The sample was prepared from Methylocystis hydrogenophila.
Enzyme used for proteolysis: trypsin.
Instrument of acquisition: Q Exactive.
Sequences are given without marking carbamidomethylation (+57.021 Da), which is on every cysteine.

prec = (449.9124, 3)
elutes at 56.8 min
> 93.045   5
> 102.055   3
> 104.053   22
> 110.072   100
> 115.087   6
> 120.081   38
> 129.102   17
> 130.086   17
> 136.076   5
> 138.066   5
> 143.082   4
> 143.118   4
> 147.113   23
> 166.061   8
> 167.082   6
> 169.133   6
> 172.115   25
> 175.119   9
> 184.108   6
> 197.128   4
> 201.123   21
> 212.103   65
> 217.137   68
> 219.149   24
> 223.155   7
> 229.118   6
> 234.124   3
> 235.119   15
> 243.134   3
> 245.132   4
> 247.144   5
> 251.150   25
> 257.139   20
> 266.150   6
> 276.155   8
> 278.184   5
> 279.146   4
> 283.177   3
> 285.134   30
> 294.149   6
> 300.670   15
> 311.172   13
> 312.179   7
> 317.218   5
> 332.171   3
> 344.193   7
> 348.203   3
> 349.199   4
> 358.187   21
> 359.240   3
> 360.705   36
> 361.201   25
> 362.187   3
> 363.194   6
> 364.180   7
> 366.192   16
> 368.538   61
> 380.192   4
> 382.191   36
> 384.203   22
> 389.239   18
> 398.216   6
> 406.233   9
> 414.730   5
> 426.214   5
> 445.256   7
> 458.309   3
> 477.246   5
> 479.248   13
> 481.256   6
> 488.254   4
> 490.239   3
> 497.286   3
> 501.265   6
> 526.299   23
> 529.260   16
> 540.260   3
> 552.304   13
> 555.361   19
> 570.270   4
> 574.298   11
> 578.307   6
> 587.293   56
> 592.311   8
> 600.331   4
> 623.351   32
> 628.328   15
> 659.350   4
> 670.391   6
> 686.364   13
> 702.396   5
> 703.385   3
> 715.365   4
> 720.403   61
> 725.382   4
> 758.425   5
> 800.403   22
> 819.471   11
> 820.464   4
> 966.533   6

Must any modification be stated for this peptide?
No modifications to list.

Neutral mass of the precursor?
1346.715 Da, found by subtracting 1.00728 from the m/z and multiplying the difference by 3.

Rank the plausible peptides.
MIHFVPPHLEK
Certainty: almost certain, 99%

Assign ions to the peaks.
immonium E (102.055), immonium M (104.053), immonium H (110.072), immonium F (120.081), y1-H2O (129.102), y1-NH3 (130.086), y1 (147.113), VP-CO internal (169.133), VP internal (197.128), a2 (217.137), FV-CO internal (219.149), IH-CO internal (223.155), PH internal (235.119), LE internal (243.134), b2 (245.132), FV internal (247.144), IH internal (251.150), HF-CO internal (257.139), y2 (276.155), HF internal (285.134), y5++ (312.179), PPH internal (332.171), PHL internal (348.203), y6++ (360.705), b6++ (363.194), b3-H2O (364.180), y9+++ (368.538), HLE internal (380.192), b3 (382.191), HFV internal (384.203), y3 (389.239), IHF internal (398.216), y10+++ (406.233), PPHL internal (445.256), PHLE internal (477.246), HFVP internal (481.256), IHFV internal (497.286), a4 (501.265), y4 (526.299), b4 (529.260), y9++ (552.304), PPHLE internal (574.298), b10-H2O++ (592.311), y10-NH3++ (600.331), y5 (623.351), b5 (628.328), y6-H2O (702.396), y6 (720.403), b6 (725.382), y7 (819.471), y8 (966.533)
Likely also present: DLDPVALR, charge 2, m/z 449.75; its peaks: y1 (175.119), b2 (229.118), y3 (359.240), y4 (458.309), y5 (555.361), y6 (670.391)